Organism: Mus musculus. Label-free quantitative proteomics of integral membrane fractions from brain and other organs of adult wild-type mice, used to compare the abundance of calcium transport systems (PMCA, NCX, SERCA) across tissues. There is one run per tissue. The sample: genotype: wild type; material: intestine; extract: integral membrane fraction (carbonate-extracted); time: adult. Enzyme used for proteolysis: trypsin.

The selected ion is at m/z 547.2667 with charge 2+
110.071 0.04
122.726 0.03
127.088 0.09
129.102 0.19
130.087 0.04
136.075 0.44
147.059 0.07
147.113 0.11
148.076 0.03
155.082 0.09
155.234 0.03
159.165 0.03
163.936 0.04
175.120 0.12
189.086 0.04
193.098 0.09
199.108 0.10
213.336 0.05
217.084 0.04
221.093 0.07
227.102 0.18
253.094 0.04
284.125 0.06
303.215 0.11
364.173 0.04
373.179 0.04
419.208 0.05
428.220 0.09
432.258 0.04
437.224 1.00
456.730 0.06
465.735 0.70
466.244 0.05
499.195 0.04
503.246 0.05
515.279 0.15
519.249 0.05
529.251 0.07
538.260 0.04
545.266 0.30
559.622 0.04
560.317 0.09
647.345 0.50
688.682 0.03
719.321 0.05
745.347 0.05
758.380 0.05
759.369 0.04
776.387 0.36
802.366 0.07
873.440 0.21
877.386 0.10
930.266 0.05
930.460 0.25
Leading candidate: YGPESQERK, secure
Molecular formula: C46H72N14O17
Precursor error: -1.0 ppm
Intensity explained: 75%
Bonds covered: 8 of 8
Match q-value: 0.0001
Observed mass: 1092.519 Da
Order taken from the database: none
Peaks accounted for:
- y1, 147.11
- y2, 303.22
- y3, 432.26
- y4, 560.32
- y5, 647.35
- y6, 776.39
- y7, 873.44
- y7^2, 437.22
- y8, 930.46
- y8^2, 465.74
- b2, 221.09
- y1-H2O, 129.10
- y1-NH3, 130.09
- y6-H2O, 758.38
- y6-NH3, 759.37
- y7-H2O^2, 428.22
- y8-H2O^2, 456.73
- a2, 193.10
- p-H2O^2, 538.26
- int(GP-CO), 127.09
- int(GP), 155.08
- int(ES-CO), 189.09
- int(PE-CO), 199.11
- int(ES), 217.08
- int(PE), 227.10
- int(GPE), 284.13
- imm Y, 136.08